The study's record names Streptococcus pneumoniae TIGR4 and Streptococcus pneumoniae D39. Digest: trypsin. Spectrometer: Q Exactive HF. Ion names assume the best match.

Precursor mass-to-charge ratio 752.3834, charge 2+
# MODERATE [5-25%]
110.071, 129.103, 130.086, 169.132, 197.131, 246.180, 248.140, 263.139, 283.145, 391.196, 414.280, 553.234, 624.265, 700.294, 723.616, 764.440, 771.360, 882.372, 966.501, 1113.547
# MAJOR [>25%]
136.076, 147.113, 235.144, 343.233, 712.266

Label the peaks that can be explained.
147.113	y1 +K
246.180	y2 +V
343.233	y3 +P
764.440	y7
966.501	y9 +SD
263.139	b2 +YV
391.196	b3 +Q
129.103	y1-H2O
130.086	y1-NH3
235.144	a2
110.071	imm. H
136.076	imm. Y

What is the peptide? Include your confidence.
* YVQFSDHNVAPVK	very high, 99%